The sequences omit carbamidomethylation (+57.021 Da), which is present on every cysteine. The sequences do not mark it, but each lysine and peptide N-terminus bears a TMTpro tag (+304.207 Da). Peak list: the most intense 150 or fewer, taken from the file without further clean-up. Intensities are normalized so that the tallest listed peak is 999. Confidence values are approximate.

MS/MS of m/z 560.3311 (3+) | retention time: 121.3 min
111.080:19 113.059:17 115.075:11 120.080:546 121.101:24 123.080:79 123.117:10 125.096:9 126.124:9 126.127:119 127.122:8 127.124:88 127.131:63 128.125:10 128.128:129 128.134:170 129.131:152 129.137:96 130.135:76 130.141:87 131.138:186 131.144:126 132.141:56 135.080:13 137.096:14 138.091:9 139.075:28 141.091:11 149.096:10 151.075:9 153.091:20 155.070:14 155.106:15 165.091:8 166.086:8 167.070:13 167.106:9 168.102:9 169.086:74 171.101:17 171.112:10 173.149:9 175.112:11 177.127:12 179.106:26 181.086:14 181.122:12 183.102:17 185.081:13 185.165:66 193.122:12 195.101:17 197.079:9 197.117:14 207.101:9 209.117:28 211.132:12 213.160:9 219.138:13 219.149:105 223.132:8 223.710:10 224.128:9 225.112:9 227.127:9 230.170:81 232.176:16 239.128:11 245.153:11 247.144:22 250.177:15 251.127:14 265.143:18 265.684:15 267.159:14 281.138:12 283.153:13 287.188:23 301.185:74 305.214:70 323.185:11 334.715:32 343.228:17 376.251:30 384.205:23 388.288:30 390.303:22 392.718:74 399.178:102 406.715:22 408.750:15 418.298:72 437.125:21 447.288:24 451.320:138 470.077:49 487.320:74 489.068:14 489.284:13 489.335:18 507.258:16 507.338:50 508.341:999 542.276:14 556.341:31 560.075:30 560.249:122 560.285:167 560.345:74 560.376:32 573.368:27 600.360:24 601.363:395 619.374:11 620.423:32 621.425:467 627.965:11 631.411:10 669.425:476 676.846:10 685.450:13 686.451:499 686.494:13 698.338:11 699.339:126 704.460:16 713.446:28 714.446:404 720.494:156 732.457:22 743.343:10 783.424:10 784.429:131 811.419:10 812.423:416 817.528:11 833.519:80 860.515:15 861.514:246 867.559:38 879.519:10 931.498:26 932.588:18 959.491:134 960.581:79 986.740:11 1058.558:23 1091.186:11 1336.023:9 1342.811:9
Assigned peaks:
y1	451.320
y2	508.341
y3	621.425
y4	720.494
y5	867.559
b1	418.298
b3	699.339
b4	812.423
b5	959.491
b6	1058.558
b2-H3PO4	487.320
b3-H3PO4	601.363
b4-H3PO4	714.446
b5-H3PO4	861.514
b6-H3PO4	960.581
a1	390.303
a4	784.429
a5	931.498
int. IG	171.112
int. VI-CO	185.165
int. VI	213.160
int. FV-CO	219.149
int. FV	247.144
imm F	120.080
cleaved tag	305.214
reporter ion	126.124
reporter ion	126.127
reporter ion	127.122
reporter ion	127.124
reporter ion	127.131
reporter ion	128.125
reporter ion	128.128
reporter ion	128.134
reporter ion	129.131
reporter ion	129.137
reporter ion	130.135
reporter ion	130.141
reporter ion	131.138
reporter ion	131.144
reporter ion	132.141
Leading candidate: LS[+79.9663]NIFVIGK (prob. 0.99)
Modifications: phosphorylation on S2; Molecular formula: C63[13C]14H130N13[15N]4O21P; Mass error: -0.1 ppm; Intensity explained: 64%; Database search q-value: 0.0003; Order taken from the database: S2-N3

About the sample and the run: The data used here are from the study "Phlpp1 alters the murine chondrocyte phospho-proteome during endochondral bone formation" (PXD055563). Organism: Mus musculus. Conditions of this sample: material: chondrocytes; extract: phosphopeptide enriched (Fe-NTA); fraction: 04. The proteins were cleaved with trypsin. The peptides were measured on Orbitrap Fusion Lumos.